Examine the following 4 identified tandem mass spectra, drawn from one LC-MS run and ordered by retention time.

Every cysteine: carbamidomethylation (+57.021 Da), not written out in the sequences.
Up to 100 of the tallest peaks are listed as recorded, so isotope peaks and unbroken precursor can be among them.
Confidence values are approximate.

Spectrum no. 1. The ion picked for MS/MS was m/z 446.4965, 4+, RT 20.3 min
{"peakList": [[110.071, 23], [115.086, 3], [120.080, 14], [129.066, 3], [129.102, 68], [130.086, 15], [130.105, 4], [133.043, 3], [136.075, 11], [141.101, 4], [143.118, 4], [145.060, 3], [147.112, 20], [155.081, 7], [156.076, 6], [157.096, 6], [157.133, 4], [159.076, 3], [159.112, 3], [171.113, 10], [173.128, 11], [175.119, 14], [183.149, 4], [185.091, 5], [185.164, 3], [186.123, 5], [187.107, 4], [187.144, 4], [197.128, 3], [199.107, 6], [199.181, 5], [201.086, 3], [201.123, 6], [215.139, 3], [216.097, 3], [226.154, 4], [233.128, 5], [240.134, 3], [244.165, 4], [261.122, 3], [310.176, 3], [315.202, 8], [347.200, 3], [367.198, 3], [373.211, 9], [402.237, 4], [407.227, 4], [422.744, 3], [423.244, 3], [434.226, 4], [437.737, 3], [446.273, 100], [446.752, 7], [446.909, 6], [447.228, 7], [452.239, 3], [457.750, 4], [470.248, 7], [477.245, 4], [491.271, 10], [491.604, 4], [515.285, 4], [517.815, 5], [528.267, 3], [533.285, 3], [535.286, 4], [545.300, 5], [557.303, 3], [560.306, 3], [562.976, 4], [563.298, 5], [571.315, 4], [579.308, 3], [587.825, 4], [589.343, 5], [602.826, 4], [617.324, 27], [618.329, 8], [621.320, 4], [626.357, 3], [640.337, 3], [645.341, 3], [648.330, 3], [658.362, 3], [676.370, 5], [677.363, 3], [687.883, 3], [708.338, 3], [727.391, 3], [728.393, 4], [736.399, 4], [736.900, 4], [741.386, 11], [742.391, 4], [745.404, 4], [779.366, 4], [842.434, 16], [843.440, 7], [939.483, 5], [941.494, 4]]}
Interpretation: PTTSRPALDVKGGTSPAK
ID confidence: almost certain
Other candidates: none close
Modifications: none
Peaks accounted for: y1-H2O 129.102; y1-NH3 130.086; y1-H2O isotope 130.105; y1 147.112; a2 171.113; b2 199.107; y2-NH3 201.123; int(GGT) 216.097; y3 315.202; y8++ 373.211; y4 402.237; y9++ 422.744; y9++ isotope 423.244; b9++ 470.248; y6 560.306; y7 617.324; y7 isotope 618.329; b6 640.337; y8-NH3 728.393; y8 745.404; b9 939.483; y10-H2O 941.494

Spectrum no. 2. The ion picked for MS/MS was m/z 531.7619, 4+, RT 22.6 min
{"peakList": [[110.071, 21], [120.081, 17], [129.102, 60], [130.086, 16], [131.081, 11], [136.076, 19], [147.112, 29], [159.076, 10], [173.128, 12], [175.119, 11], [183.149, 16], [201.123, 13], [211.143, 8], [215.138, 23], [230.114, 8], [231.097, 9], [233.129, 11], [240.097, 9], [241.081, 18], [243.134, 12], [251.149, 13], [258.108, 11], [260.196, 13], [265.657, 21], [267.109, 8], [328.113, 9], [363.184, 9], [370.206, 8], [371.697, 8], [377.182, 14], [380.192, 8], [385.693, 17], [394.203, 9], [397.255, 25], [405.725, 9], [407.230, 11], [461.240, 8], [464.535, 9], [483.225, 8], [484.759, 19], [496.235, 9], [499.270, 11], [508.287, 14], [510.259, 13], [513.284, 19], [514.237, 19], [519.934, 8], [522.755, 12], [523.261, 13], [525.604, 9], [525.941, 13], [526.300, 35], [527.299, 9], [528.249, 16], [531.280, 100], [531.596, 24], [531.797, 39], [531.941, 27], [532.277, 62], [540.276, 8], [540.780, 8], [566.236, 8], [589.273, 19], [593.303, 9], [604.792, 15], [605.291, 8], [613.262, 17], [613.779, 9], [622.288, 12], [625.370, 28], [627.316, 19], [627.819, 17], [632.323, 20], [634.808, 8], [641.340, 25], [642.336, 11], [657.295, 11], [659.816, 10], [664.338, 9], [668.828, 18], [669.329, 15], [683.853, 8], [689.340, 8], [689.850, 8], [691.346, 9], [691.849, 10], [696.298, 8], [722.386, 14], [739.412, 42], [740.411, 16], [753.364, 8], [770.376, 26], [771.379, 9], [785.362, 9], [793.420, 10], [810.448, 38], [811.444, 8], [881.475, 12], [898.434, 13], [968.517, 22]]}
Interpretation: LERNQEQEESAANVEHLK
ID confidence: almost certain
Other candidates: none close
Modifications: none
Peaks accounted for: immonium H 110.071; y1-H2O 129.102; y1-NH3 130.086; int(SA-CO) 131.081; y1 147.112; int(SA) 159.076; a2 215.138; int(SAA) 230.114; int(QE-H2O) 240.097; b2 243.134; int(HL) 251.149; int(QE) 258.108; y2 260.196; int(EH) 267.109; y6++ 370.206; b6-NH3++ 377.182; int(EHL) 380.192; b6++ 385.693; y3 397.255; y7++ 405.725; y9++ 484.759; y4-H2O 508.287; b4 513.284; b8++ 514.237; y4 526.300; y4 isotope 527.299; int(ERNQ) 528.249; y10-H2O++ 540.276; y10-H2O++ isotope 540.780; y11-H2O++ 604.792; y11-H2O++ isotope 605.291; b10++ 622.288; y5 625.370; b5 641.340; y12-H2O++ 668.828; y12-H2O++ isotope 669.329; y6-NH3 722.386; y6 739.412; y6 isotope 740.411; b6-NH3 753.364; b6 770.376; b6 isotope 771.379; y7-NH3 793.420; y7 810.448; y8 881.475; b7 898.434; y9 968.517

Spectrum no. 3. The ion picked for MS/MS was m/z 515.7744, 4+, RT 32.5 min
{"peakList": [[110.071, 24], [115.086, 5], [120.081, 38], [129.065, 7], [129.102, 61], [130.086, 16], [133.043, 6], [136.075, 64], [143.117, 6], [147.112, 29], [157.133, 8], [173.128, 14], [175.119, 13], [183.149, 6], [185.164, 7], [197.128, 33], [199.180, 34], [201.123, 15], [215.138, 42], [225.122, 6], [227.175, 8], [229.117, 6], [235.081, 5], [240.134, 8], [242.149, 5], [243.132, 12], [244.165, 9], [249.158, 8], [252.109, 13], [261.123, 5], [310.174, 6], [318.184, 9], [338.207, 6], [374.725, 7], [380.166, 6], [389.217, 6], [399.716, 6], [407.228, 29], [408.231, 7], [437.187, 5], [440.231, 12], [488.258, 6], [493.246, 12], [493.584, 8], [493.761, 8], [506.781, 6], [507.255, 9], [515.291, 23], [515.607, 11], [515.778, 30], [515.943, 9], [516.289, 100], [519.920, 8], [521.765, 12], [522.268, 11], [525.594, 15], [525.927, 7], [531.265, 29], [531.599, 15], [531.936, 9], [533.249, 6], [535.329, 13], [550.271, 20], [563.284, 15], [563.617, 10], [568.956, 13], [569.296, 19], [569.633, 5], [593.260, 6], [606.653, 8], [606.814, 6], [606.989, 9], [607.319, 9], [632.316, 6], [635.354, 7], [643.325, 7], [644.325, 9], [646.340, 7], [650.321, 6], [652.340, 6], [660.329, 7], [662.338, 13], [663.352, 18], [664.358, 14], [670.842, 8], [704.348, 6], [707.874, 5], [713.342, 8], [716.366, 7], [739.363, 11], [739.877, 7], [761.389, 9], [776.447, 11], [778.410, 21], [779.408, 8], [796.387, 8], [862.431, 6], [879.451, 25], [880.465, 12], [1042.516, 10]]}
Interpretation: ELLINHQGIYTNEKPYK
ID confidence: almost certain
Other candidates: none close
Modifications: none
Peaks accounted for: immonium H 110.071; y1-H2O 129.102; y1-NH3 130.086; immonium Y 136.075; y1 147.112; int(LL-CO) 199.180; a2 215.138; b2-H2O 225.122; int(LL) 227.175; b2 243.132; int(NH) 252.109; int(PY) 261.123; y2 310.174; b3-H2O 338.207; int(NHQ) 380.166; y3-H2O 389.217; y3 407.228; y3 isotope 408.231; int(NHQG) 437.187; y7++ 440.231; y12+++ 493.246; y12+++ isotope 493.584; y8++ 521.765; y8++ isotope 522.268; y13+++ 531.265; y13+++ isotope 531.599; y13+++ 2nd isotope 531.936; y4 535.329; y14+++ 568.956; y9-H2O++ 569.296; y15+++ 606.653; y10++ 606.814; y15+++ isotope 606.989; y15+++ 2nd isotope 607.319; y11-NH3++ 662.338; y11++ 670.842; y12++ 739.363; y6-NH3 761.389; y6 778.410; y6 isotope 779.408; y13++ 796.387; y7-NH3 862.431; y7 879.451; y8 1042.516

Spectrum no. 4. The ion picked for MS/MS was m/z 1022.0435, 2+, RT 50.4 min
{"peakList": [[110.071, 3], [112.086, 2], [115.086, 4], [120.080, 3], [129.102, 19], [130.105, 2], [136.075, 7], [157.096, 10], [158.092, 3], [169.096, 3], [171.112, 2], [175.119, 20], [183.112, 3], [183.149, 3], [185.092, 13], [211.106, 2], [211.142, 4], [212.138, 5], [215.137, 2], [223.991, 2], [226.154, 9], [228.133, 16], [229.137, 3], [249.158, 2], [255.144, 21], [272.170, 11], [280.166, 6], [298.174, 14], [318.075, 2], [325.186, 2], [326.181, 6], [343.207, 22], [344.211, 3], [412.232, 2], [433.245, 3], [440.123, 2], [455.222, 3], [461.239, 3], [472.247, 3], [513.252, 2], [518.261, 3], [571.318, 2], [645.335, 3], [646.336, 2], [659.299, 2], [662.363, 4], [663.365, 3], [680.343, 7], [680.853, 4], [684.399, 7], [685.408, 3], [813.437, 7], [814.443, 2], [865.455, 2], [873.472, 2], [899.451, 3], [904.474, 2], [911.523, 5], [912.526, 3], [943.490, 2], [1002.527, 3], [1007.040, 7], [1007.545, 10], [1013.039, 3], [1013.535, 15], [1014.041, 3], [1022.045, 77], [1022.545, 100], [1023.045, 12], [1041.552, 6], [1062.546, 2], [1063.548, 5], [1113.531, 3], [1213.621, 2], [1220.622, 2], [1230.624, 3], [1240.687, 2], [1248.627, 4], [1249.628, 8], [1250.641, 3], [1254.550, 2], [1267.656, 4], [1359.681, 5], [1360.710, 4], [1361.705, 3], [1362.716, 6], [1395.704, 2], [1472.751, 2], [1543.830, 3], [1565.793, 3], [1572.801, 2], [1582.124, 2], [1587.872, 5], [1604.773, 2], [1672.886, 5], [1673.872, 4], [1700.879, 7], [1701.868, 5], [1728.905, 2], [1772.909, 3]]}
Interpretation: SPLYGLQSRVEELVEAPR
ID confidence: almost certain
Other candidates: none close
Modifications: none
Peaks accounted for: immonium R-NH3 112.086; immonium Y 136.075; a2 157.096; y1-NH3 158.092; int(AP) 169.096; int(GL) 171.112; y1 175.119; int(PL-CO) 183.149; b2 185.092; int(PL) 211.142; y2-NH3 255.144; y2 272.170; b3-H2O 280.166; b3 298.174; y3-NH3 326.181; y3 343.207; y3 isotope 344.211; a4 433.245; y4-NH3 455.222; b4 461.239; y4 472.247; b5 518.261; y5 571.318; b12++ 680.343; y6 684.399; y6 isotope 685.408; y7 813.437; y7 isotope 814.443; y15++ 873.472; b9 1002.527; prec-H2O++ 1013.039; prec-NH3++ 1013.535; prec-NH3++ isotope 1014.041; prec++ 1022.045; prec++ isotope 1022.545; prec++ 2nd isotope 1023.045; y9 1041.552; b11-NH3 1213.621; b11 1230.624; y11-NH3 1267.656; b12 1359.681; y12-NH3 1395.704; b13 1472.751; y14-NH3 1565.793; a15 1672.886; b15 1700.879; b15 isotope 1701.868; y15-NH3 1728.905

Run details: Recorded for this sample: run type: standard. The experiment used HCD for fragmentation. These are synthetic peptides, not a digest.